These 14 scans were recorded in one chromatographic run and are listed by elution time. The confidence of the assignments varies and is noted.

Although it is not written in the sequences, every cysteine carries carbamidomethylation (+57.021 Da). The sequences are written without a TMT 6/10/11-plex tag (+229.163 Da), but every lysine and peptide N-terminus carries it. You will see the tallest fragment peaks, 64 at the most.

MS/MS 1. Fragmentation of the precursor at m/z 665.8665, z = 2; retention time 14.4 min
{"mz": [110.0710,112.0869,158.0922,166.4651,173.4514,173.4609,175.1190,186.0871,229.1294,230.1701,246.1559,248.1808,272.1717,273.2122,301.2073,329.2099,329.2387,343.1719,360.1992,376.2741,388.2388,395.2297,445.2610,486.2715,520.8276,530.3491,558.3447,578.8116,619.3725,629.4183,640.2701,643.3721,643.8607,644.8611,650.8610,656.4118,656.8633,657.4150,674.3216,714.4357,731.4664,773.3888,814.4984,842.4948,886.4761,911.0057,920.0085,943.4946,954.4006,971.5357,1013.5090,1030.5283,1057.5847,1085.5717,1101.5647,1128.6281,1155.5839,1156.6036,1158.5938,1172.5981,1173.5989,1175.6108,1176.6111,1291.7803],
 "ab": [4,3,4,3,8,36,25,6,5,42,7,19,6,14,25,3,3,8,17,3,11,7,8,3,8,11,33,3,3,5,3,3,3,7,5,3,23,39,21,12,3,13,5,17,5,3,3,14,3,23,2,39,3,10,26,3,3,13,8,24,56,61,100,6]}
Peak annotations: {"112.09": "Imm-R-NH3", "158.09": "y(1)-NH3", "175.12": "y(1)", "186.09": "internal GQ", "229.13": "y(2)-NH3", "230.17": "whole tag", "246.16": "y(2)", "273.21": "a(1)", "301.21": "b(1)", "343.17": "y(3)-NH3", "360.20": "y(3)", "388.24": "b(2)", "445.26": "b(3)", "530.35": "a(4)", "558.34": "b(4)", "629.42": "a(5)", "656.86": "p-H2O++", "657.42": "b(5)", "674.32": "y(6)", "714.44": "b(6)", "773.39": "y(7)", "814.50": "a(7)", "842.49": "b(7)", "886.48": "y(8)", "943.49": "y(9)", "971.54": "b(8)", "1013.51": "y(10)-NH3", "1030.53": "y(10)", "1057.58": "a(9)", "1085.57": "b(9)"}
Match: ASGLVGQENAR
Reliability: firm
Next best: none
Formula: C52[13C]4H96N17[15N]O19
Calculated monoisotopic mass: 1329.7204 Da
Order not fixed by the main ion series: none

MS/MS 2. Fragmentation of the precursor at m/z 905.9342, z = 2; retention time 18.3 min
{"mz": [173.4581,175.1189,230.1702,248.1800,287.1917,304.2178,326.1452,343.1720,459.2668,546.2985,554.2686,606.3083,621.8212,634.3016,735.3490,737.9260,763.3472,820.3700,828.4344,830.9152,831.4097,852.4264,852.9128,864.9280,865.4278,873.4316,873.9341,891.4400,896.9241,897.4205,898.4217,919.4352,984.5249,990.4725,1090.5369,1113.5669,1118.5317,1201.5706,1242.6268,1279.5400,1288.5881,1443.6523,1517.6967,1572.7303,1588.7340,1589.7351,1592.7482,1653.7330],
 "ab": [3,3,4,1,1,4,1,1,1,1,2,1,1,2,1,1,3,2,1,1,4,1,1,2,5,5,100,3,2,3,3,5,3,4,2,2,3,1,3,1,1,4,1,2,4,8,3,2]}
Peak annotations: {"175.12": "y(1)", "230.17": "whole tag", "287.19": "b(1)", "343.17": "y(3)-NH3", "459.27": "y(4)", "546.30": "y(5)", "606.31": "a(3)", "634.30": "b(3)", "735.35": "a(4)", "763.35": "b(4)", "820.37": "b(5)", "828.43": "y(8)-CH4SO", "873.93": "p-CH4SO++", "891.44": "a(6)", "896.92": "p-H2O++", "897.42": "p-NH3++", "919.44": "b(6)", "984.52": "y(10)-CH4SO", "990.47": "b(7)", "1090.54": "a(8)", "1113.57": "y(11)-CH4SO", "1118.53": "b(8)", "1201.57": "b(9)-CH4SO", "1288.59": "y(12)-H2O"}
Match: GW[Dioxidation]EEGVAQM[Oxidation]SVGQR
Reliability: good
Next best: none
Formula: C72[13C]4H120N21[15N]O27S
Calculated monoisotopic mass: 1809.8519 Da
Order not fixed by the main ion series: W2-E3, V11-Q13

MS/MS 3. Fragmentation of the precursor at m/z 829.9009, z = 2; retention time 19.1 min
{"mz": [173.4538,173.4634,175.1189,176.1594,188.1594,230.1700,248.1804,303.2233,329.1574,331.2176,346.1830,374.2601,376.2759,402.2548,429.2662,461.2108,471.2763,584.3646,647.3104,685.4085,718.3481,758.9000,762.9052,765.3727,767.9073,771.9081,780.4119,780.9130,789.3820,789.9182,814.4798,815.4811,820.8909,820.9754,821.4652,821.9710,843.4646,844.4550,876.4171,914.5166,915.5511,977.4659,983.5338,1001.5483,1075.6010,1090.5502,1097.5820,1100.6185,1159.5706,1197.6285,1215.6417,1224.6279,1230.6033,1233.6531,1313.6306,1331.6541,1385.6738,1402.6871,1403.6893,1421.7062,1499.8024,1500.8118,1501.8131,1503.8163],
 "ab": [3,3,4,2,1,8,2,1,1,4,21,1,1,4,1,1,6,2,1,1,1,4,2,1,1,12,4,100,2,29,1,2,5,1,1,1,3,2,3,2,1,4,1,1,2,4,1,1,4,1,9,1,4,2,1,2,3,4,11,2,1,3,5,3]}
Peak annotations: no ion series assigned
Match: no reliable match

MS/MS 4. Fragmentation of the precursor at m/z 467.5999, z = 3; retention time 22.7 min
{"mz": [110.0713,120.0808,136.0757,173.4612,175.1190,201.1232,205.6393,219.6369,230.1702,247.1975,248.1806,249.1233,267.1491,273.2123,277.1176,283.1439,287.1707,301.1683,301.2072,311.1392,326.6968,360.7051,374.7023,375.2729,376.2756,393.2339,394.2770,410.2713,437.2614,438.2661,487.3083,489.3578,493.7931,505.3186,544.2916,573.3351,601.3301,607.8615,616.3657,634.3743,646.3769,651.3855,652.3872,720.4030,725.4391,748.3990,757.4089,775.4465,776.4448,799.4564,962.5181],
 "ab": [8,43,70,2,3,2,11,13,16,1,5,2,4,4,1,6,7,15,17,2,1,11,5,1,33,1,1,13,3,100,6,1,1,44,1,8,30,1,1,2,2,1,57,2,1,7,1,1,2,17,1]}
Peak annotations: {"110.07": "Imm-H", "120.08": "Imm-F", "136.08": "Imm-Y", "219.64": "b(2)++", "230.17": "whole tag", "249.12": "internal FE-CO", "273.21": "a(1)", "277.12": "internal FE", "283.14": "internal YF-CO", "301.17": "b(3)++", "301.21": "b(1)", "311.14": "internal YF", "326.70": "y(3)++", "374.70": "b(4)++", "376.28": "y(1)", "410.27": "a(2)", "438.27": "b(2)", "487.31": "y(2)-H2O", "505.32": "y(2)", "573.34": "a(3)", "601.33": "b(3)", "634.37": "y(3)-H2O", "652.39": "y(3)", "720.40": "a(4)", "748.40": "b(4)", "799.46": "y(4)", "962.52": "y(5)"}
Match: AHYFFEK selected as M+1
Reliability: firm
Next best: none
Formula: C63[13C]8H100N12[15N]2O15
Calculated monoisotopic mass: 1398.7702 Da
Order not fixed by the main ion series: none

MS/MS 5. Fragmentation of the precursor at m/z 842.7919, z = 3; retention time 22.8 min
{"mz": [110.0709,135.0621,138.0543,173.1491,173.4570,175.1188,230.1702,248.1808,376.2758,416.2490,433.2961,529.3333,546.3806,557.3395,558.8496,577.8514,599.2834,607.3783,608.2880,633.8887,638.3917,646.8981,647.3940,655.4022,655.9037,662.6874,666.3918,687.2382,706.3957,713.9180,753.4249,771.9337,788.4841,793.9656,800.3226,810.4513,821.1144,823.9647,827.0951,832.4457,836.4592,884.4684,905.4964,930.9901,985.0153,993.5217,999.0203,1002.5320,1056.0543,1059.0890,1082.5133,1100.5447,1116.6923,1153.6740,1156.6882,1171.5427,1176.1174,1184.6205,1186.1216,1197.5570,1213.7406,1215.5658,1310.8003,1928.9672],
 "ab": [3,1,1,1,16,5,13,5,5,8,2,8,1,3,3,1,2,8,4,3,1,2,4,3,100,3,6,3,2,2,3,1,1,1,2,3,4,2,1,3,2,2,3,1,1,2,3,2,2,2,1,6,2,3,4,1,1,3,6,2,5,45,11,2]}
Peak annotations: {"110.07": "Imm-H", "175.12": "y(1)", "230.17": "whole tag", "416.25": "b(1)", "529.33": "b(2)", "557.34": "y(5)", "558.85": "y(8)++", "599.28": "b(8)-H2O++", "607.38": "y(9)++", "608.29": "b(8)++", "638.39": "a(3)", "646.90": "y(10)-H2O++", "647.39": "y(10)-NH3++", "655.90": "y(10)++", "666.39": "b(3)", "753.42": "b(4)", "836.46": "p-H2O+++", "884.47": "b(5)", "985.02": "b(13)++", "999.02": "y(16)++", "1100.54": "b(7)", "1116.69": "y(8)", "1176.12": "b(17)++", "1197.56": "b(8)-H2O", "1213.74": "y(9)", "1215.57": "b(8)", "1310.80": "y(10)"}
Match: WLHSMTDDPPTTKPLTAR selected as M+1
Reliability: firm
Next best: none
Formula: C107[13C]8H183N27[15N]2O32S
Calculated monoisotopic mass: 2524.3514 Da
Order not fixed by the main ion series: T6-D7, T11-K13, P14-A17

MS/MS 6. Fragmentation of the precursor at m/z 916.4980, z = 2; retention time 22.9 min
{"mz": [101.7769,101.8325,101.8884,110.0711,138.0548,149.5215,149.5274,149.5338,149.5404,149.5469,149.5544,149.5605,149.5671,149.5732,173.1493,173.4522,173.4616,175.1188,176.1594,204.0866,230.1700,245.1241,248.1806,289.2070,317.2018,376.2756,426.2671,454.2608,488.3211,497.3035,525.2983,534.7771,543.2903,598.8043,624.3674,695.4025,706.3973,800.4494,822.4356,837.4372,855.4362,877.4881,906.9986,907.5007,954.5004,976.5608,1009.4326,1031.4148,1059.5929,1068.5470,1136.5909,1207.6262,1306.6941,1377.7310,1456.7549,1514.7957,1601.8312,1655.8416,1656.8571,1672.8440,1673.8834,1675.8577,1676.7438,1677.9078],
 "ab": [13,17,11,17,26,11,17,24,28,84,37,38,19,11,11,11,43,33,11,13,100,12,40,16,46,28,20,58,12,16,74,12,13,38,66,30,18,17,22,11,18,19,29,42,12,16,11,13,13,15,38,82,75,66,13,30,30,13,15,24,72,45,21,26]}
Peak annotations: {"110.07": "Imm-H", "175.12": "y(1)", "230.17": "whole tag", "245.12": "y(2)-NH3", "289.21": "a(1)", "317.20": "b(1)", "426.27": "a(2)", "454.26": "b(2)", "488.32": "y(4)", "497.30": "a(3)", "525.30": "b(3)", "534.78": "b(8)++", "598.80": "b(9)++", "624.37": "b(4)", "695.40": "b(5)", "855.44": "b(6)", "877.49": "y(7)", "907.00": "p-H2O++", "907.50": "p-H2O++ 13C", "954.50": "b(7)", "976.56": "y(8)", "1068.55": "b(8)", "1136.59": "y(9)", "1207.63": "y(10)", "1306.69": "y(11)", "1377.73": "y(12)", "1456.75": "b(11)", "1514.80": "y(13)", "1656.86": "b(13)"}
Match: SHAVACVNQFIISR selected as M+1
Reliability: firm
Next best: none
Formula: C77[13C]4H132N23[15N]O22S
Calculated monoisotopic mass: 1829.9773 Da
Order not fixed by the main ion series: I12-S13

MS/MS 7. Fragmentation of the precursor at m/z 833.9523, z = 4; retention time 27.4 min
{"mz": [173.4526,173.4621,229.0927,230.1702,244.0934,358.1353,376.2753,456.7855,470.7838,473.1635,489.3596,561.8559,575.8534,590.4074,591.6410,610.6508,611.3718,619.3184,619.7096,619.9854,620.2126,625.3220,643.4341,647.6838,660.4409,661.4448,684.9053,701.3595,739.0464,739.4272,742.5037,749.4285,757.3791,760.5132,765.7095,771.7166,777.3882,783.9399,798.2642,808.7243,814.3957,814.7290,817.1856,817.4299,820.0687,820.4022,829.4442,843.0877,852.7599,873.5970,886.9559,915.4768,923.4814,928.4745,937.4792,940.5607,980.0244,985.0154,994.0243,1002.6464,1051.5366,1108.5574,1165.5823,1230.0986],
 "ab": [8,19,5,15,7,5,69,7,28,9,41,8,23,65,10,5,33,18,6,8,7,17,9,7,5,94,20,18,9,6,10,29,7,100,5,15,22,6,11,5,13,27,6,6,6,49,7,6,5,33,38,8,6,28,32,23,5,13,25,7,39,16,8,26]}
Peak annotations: {"229.09": "internal NN", "230.17": "whole tag", "244.09": "internal NE", "358.14": "internal NNE", "376.28": "y(1)", "470.78": "b(4)++", "473.16": "internal DNNE", "489.36": "y(2)", "575.85": "b(6)++", "590.41": "y(3)", "591.64": "b(11)+++", "611.37": "b(7)++", "625.32": "b(12)+++", "643.43": "y(4)-H2O", "661.44": "y(4)", "684.91": "b(8)++", "701.36": "b(14)+++", "742.50": "y(5)-H2O", "749.43": "b(9)++", "760.51": "y(5)", "777.39": "b(16)+++", "820.40": "b(17)+++", "829.44": "b(10)++", "873.60": "y(6)", "886.96": "b(11)++", "928.47": "b(12)-H2O++", "937.48": "b(12)++", "940.56": "b(4)", "985.02": "b(13)-H2O++", "994.02": "b(13)++", "1002.65": "y(7)", "1051.54": "b(14)++", "1108.56": "b(15)++", "1165.58": "b(16)++", "1230.10": "b(17)++"}
Match: KESHPLAFECDTLDNNEIVATIK selected as M+1
Reliability: firm
Next best: none
Formula: C138[13C]12H242N33[15N]3O46S
Calculated monoisotopic mass: 3330.7738 Da
Order not fixed by the main ion series: K1-H4, P5-L6

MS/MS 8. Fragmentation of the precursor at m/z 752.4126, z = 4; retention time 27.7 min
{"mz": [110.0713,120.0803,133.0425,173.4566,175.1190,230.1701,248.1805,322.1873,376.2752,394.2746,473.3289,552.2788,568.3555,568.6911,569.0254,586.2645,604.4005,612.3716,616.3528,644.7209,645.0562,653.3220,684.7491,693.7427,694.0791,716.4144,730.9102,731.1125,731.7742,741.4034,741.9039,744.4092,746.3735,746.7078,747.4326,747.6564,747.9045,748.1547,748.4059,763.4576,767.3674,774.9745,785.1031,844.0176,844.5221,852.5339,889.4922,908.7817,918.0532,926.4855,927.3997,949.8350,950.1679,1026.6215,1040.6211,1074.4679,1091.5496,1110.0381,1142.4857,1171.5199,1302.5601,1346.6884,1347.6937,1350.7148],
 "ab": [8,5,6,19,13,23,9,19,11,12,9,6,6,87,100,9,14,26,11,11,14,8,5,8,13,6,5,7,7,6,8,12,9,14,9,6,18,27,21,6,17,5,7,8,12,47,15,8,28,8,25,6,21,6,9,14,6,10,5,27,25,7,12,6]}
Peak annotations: {"120.08": "Imm-F", "133.04": "Imm-C(cam)", "175.12": "y(1)", "230.17": "whole tag", "322.19": "y(2)", "394.27": "b(3)++", "552.28": "y(4)", "568.69": "b(12)+++", "569.03": "b(12)+++ 13C", "586.26": "y(9)++", "604.40": "b(7)-NH3++", "612.37": "b(13)+++", "644.72": "b(14)+++", "645.06": "b(14)+++ 13C", "653.32": "y(5)", "693.74": "b(15)+++", "694.08": "b(15)+++ 13C", "747.66": "p-H2O++++", "747.90": "p-NH3++++", "748.15": "p-NH3++++ 13C", "748.41": "p-NH3++++ 13C2", "767.37": "y(6)", "785.10": "b(17)+++", "844.02": "b(12)-NH3++", "844.52": "b(12)-NH3++ 13C", "852.53": "b(12)++", "918.05": "b(13)++", "927.40": "y(7)", "1074.47": "y(8)", "1110.04": "y(19)++", "1171.52": "y(9)", "1302.56": "y(10)"}
Match: SLKPLARPPGLDMPFCNTTEFR selected as M+1
Reliability: good
Next best: none
Formula: C129[13C]8H219N33[15N]2O36S2
Calculated monoisotopic mass: 3004.6032 Da
Order not fixed by the main ion series: S1-K3, P4-D12, T19-E20

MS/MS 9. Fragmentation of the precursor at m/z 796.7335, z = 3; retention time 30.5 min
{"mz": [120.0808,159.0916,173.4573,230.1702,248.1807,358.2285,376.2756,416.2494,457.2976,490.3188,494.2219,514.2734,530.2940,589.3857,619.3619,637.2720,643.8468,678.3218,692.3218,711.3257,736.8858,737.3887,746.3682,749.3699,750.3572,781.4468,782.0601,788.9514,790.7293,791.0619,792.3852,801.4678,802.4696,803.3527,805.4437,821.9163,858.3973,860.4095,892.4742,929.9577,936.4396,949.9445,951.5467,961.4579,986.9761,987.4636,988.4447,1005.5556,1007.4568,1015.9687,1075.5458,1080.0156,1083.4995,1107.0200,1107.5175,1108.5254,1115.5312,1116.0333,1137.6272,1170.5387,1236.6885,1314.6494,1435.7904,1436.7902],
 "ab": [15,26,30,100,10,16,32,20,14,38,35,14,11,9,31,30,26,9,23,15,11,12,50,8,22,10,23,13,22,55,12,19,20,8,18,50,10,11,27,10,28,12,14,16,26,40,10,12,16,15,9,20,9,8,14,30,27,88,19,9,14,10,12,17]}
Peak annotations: {"159.09": "Imm-W", "230.17": "whole tag", "376.28": "y(1)", "416.25": "b(1)", "490.32": "y(2)", "530.29": "b(2)", "619.36": "y(3)", "746.37": "b(4)", "790.73": "p-H2O+++", "791.06": "p-NH3+++", "805.44": "y(4)", "821.92": "y(12)++", "860.41": "b(5)", "892.47": "y(5)", "929.96": "y(14)++", "961.46": "b(6)", "986.98": "y(15)++", "1005.56": "y(6)", "1314.65": "y(9)"}
Match: WNTDNTLGTEISWENK with a sodium ion in place of a proton (+21.982 Da) (unlocalised)
Reliability: good
Next best: none

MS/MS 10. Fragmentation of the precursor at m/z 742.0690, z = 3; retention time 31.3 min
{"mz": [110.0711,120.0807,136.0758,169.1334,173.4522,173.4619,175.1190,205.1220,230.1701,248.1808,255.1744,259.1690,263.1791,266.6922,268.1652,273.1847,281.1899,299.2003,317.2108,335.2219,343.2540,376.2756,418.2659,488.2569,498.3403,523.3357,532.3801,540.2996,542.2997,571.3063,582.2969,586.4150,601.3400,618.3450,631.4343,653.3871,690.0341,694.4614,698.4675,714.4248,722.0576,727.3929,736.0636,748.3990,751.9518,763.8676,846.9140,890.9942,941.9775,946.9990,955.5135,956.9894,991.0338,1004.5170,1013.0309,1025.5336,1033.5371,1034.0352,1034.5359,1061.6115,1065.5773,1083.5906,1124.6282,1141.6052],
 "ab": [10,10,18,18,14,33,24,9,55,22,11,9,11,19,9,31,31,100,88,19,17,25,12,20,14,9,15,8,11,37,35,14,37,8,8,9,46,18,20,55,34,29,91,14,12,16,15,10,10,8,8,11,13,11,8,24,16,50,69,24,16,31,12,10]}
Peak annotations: {"120.08": "Imm-F", "136.08": "Imm-Y", "175.12": "y(1)", "230.17": "whole tag", "266.69": "y(2)++", "343.25": "b(1)", "532.38": "y(2)", "571.31": "y(7)++", "698.47": "b(4)", "736.06": "p-H2O+++", "763.87": "y(10)++", "1025.53": "b(13)++", "1065.58": "b(7)-H2O", "1083.59": "b(7)", "1141.61": "y(7)"}
Match: LLLEFTDTSYEEKR and a sodium ion in place of a proton (+21.982 Da), position not fixed by the fragments
Reliability: speculative
Next best: none

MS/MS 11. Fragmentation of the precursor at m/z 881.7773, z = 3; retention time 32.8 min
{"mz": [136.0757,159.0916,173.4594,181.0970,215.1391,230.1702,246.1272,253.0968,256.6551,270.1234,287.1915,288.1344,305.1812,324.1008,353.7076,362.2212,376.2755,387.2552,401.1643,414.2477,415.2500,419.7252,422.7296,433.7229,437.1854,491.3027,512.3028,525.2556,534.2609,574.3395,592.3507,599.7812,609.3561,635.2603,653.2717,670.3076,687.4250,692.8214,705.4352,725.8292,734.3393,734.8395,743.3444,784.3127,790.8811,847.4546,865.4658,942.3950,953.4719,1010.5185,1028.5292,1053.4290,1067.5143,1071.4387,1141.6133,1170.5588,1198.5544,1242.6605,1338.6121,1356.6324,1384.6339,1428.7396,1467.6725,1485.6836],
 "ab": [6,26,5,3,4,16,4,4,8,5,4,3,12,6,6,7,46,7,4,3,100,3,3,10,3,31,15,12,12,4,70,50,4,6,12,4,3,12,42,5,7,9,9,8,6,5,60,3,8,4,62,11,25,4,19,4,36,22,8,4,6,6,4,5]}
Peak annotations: {"136.08": "Imm-Y", "159.09": "Imm-W", "215.14": "internal TL", "230.17": "whole tag", "287.19": "b(1)", "324.10": "internal YC", "376.28": "y(1)", "387.26": "a(2)", "415.25": "b(2)", "437.19": "internal LYC", "491.30": "y(2)", "512.30": "b(3)", "574.34": "y(3)-H2O", "592.35": "y(3)", "609.36": "b(4)", "653.27": "internal PPPCSN", "687.43": "y(4)-H2O", "705.44": "y(4)", "847.45": "y(5)-H2O", "865.47": "y(5)", "953.47": "b(7)", "1010.52": "y(6)-H2O", "1028.53": "y(6)", "1067.51": "b(8)", "1141.61": "y(7)", "1170.56": "a(9)", "1198.55": "b(9)", "1242.66": "y(8)"}
Match: GQPPPCSNMW[Oxidation]TLYCLTDK selected as M+1
Reliability: fair
Next best: GQPPPCSNM[Oxidation]WTLYCLTDK selected as M+1 - speculative
These differ only in where the modification sits.

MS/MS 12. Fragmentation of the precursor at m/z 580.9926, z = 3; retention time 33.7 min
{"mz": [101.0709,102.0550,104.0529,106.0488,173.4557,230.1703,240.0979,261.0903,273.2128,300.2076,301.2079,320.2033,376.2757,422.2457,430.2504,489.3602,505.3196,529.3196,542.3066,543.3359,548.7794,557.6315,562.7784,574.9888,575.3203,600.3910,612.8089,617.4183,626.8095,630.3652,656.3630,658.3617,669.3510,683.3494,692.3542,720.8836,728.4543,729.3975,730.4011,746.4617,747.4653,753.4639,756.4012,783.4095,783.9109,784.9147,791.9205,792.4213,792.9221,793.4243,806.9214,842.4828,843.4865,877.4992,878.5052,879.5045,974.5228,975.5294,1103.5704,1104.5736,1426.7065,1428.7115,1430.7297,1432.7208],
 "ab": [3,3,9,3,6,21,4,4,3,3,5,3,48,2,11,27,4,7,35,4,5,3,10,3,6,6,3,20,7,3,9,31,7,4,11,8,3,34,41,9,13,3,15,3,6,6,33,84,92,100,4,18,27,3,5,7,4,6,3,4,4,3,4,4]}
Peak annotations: {"101.07": "Imm-Q", "102.06": "Imm-E", "104.05": "Imm-M", "230.17": "whole tag", "273.21": "a(1)", "301.21": "b(1)", "376.28": "y(1)", "430.25": "b(2)", "489.36": "y(2)", "529.32": "b(3)", "542.31": "y(7)++", "574.99": "p-H2O+++", "575.32": "p-NH3+++", "600.39": "y(3)-NH3", "617.42": "y(3)", "630.37": "a(4)", "656.36": "y(9)++", "658.36": "b(4)", "720.88": "y(10)++", "729.40": "b(5)", "842.48": "b(6)"}
Match: AEVEAIMEQLK with a sodium ion in place of a proton (+21.982 Da) (unlocalised)
Reliability: good
Next best: none

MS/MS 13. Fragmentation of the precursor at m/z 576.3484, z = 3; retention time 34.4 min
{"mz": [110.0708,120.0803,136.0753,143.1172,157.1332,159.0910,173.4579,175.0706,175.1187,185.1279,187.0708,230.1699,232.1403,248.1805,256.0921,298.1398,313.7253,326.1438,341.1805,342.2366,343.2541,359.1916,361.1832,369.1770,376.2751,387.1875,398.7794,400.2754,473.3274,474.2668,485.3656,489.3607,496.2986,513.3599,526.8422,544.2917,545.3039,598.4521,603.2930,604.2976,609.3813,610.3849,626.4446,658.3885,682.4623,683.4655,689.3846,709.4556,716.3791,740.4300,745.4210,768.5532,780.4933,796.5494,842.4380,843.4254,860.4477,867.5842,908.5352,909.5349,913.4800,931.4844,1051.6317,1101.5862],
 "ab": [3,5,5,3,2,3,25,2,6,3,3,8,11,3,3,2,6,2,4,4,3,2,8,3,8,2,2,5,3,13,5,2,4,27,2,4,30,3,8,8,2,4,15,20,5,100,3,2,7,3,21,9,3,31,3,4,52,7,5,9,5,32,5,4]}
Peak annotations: {"157.13": "internal LA-CO", "175.12": "y(1)", "185.13": "internal LA", "187.07": "internal AN[Deamidated]", "230.17": "whole tag", "232.14": "y(2)", "343.25": "b(1)", "361.18": "y(3)", "387.19": "internal LAN[Deamidated]S", "400.28": "b(2)", "474.27": "y(4)", "485.37": "a(3)", "513.36": "b(3)", "545.30": "y(5)", "598.45": "a(4)", "626.44": "b(4)", "658.39": "y(6)", "683.47": "b(5)", "745.42": "y(7)", "768.55": "a(6)", "796.55": "b(6)", "842.44": "y(8)-H2O", "843.43": "y(8)-NH3", "860.45": "y(8)", "867.58": "b(7)", "913.48": "y(9)-H2O", "931.48": "y(9)", "1051.63": "b(9)-H2O", "1101.59": "y(11)"}
Match: LGLLGLAN[Deamidated]SLAIEGR
Reliability: firm
Next best: none
Formula: C74[13C]4H136N19[15N]O23
Calculated monoisotopic mass: 1726.0192 Da
Order not fixed by the main ion series: none

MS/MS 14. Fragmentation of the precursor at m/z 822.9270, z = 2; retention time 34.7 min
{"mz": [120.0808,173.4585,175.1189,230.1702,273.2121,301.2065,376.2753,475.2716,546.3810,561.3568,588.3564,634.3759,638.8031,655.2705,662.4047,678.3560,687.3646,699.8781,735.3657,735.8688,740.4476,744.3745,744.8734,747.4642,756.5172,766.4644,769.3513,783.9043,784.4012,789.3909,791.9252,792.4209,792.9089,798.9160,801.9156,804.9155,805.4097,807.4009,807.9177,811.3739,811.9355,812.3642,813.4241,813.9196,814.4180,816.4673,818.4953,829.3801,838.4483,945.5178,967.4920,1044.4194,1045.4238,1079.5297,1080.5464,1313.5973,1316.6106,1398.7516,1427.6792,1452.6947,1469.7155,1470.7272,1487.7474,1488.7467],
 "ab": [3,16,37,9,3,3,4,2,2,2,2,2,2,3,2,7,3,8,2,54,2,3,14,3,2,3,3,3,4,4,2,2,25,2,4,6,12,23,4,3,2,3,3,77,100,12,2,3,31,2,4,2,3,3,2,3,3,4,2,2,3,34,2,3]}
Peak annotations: {"120.08": "Imm-F", "175.12": "y(1)", "230.17": "whole tag", "273.21": "a(1)", "301.21": "b(1)", "475.27": "b(3)", "588.36": "b(4)", "678.36": "y(5)", "789.39": "y(6)-H2O", "807.40": "y(6)", "813.92": "p-H2O++", "814.42": "p-NH3++", "838.45": "b(6)", "967.49": "b(7)", "1470.73": "b(11)"}
Match: ASSIIDELFQDR, carrying a sodium ion in place of a proton (+21.982 Da) at an undetermined site
Reliability: good
Next best: none

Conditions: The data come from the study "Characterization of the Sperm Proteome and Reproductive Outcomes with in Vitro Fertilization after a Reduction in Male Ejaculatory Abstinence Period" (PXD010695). The sample comes from Homo sapiens. The sample: material: sperm from semen; clinical group: normal. For digestion, trypsin was used. Spectra were acquired by HCD fragmentation; the instrument was Orbitrap Fusion.